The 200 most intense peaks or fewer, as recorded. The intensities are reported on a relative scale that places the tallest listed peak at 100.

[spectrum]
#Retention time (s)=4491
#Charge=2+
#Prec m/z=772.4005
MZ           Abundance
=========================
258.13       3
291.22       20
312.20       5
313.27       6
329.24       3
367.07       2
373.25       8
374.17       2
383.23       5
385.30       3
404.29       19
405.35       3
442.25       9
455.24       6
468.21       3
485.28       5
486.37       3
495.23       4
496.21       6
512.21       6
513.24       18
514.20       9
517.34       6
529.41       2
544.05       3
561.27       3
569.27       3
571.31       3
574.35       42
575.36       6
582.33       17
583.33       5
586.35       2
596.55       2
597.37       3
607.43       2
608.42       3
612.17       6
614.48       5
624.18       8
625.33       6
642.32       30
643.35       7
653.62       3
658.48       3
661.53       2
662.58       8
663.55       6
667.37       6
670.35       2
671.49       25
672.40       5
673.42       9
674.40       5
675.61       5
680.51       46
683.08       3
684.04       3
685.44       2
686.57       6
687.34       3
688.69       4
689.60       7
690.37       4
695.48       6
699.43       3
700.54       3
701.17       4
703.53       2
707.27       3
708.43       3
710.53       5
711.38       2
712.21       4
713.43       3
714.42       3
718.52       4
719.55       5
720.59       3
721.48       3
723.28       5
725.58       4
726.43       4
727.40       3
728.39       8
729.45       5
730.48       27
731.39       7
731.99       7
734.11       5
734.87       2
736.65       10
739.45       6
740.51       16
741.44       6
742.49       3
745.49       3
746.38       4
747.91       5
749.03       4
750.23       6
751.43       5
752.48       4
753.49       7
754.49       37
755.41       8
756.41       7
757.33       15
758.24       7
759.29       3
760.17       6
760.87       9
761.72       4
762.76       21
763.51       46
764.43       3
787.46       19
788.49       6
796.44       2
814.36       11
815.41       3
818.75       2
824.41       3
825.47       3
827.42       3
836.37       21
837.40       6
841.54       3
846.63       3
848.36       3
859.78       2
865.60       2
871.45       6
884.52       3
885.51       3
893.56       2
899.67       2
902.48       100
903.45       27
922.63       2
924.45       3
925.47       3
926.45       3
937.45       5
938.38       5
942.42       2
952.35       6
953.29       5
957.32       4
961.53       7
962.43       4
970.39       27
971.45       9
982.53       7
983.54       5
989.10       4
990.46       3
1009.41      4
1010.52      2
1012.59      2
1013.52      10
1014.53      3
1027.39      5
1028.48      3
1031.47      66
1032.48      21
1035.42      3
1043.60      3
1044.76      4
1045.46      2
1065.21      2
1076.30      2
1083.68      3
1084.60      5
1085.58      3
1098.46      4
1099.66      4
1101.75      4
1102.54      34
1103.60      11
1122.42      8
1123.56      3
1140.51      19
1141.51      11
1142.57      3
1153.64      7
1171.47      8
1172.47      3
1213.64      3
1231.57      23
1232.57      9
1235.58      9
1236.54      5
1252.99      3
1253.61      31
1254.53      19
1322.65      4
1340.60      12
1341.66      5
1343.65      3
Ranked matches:
1. ALQEAEN[Deamidated]GGVGLISGK | 99%
Mods: deamidation on N7
Chemical formula: C65H110N18O25
Theoretical neutral mass: 1542.7890 Da
Mass error: -1.6 ppm
Matched intensity: 56%
Bonds covered: 13 of 15
Observed mass: 1542.786 Da
Labelled peaks: y10 = 902.48, y11 = 1031.47, y14++ = 680.51, p-H2O++ = 763.51, y6 = 574.35, y12 = 1102.54, b13 = 1253.61, b6 = 642.32, b10 = 970.39, y8 = 730.48, y10 isotope = 903.45, y14-H2O++ = 671.49, y13 = 1231.57, y11 isotope = 1032.48, y3 = 291.22, y4 = 404.29, b12 = 1140.51, y9 = 787.46, b13 isotope = 1254.53, b5 = 513.24, b7 = 757.33, b14 = 1340.60, b8 = 814.36, y12 isotope = 1103.60, b12 isotope = 1141.51, y11-H2O = 1013.52, b10 isotope = 971.45, b13-H2O = 1235.58, b4 = 442.25, y7 = 673.42, y13 isotope = 1232.57, b6-H2O = 624.18, y8 isotope = 731.39, b7 isotope = 758.24, b6 isotope = 643.35, b9 = 871.45, b5-NH3 = 496.21, b3 = 313.27, y6 isotope = 575.36, y5 = 517.34, y9 isotope = 788.49, a5 = 485.28, b11 = 1027.39, y7 isotope = 674.40, b5-H2O = 495.23, b14-H2O = 1322.65, b11-H2O = 1009.41, y4 isotope = 405.35, b11 isotope = 1028.48, b8 isotope = 815.41

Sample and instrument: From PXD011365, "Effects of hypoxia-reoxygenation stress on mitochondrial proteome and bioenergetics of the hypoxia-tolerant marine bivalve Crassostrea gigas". Biological source: Magallana gigas. Sample conditions: material: gill mitochondria; extract: phosphoprotein-enriched mitochondrial proteins. The enzyme used for digestion was trypsin. The technique used to fragment the peptides was CID. Fragment masses are of low resolution, good to about 0.5 m/z.